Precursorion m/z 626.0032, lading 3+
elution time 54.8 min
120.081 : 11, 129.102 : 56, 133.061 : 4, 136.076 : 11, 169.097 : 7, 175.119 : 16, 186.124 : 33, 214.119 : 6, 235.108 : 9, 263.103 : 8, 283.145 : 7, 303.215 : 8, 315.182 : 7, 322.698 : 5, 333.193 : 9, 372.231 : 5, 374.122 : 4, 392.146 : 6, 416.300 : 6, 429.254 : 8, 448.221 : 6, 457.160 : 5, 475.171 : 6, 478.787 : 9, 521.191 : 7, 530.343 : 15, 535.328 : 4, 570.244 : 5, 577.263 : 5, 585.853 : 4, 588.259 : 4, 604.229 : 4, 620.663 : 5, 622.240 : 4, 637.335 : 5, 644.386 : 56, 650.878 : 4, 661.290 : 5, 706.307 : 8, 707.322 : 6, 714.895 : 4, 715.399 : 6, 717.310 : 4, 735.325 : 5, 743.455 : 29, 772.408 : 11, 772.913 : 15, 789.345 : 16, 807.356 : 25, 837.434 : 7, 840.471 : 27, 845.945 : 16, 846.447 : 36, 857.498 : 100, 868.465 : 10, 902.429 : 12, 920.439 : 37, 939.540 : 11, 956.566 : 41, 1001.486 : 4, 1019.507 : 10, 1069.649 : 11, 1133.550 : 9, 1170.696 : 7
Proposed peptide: GKFDEETLVNVNNIKR
How sure: 99%
Formula: C81H134N24O27; Calculated mass: 1874.9850 Da; Matched intensity: 78%; Bonds covered: 14 of 15; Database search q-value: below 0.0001; Protein: Myelin-associated oligodendrocyte basic protein (KIW84_030383, A0A9D5ATV1); Organism: Pisum sativum; Precursor neutral mass: 1874.988 Da; Order taken from the database: G1-K2
Matched peaks: {"120.081": "immonium F", "169.097": "b2-NH3+", "175.119": "y1+", "186.124": "b2+", "214.119": "internal-VN", "235.108": "internal-FD-CO", "263.103": "internal-FD", "303.215": "y2+", "315.182": "b3-H2O+", "322.698": "y5++", "333.193": "b3+", "372.231": "y6++", "374.122": "internal-DEE", "392.146": "internal-FDE", "416.300": "y3+", "429.254": "y7++", "448.221": "b4+", "475.171": "internal-DEET", "478.787": "y8++", "521.191": "internal-FDEE", "530.343": "y4+", "535.328": "y9++", "577.263": "b5+", "585.853": "y10++", "644.386": "y5+", "706.307": "b6+", "714.895": "y12++", "715.399": "y12++ isotope", "743.455": "y6+", "772.408": "y13++", "772.913": "y13++ isotope", "789.345": "b7-H2O+", "807.356": "b7+", "837.434": "y14-NH3++", "840.471": "y7-NH3+", "845.945": "y14++", "857.498": "y7+", "902.429": "b8-H2O+", "920.439": "b8+", "939.540": "y8-NH3+", "956.566": "y8+", "1019.507": "b9+", "1069.649": "y9+", "1133.550": "b10+", "1170.696": "y10+"}

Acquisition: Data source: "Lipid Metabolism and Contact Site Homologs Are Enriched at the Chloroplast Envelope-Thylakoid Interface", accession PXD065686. Sample organism: Lathyrus oleraceus. The sample: material: chloroplast membrane fraction; extract: sucrose gradient membrane fraction, in-gel tryptic digest. Digest: trypsin. Source instrument: Orbitrap Eclipse.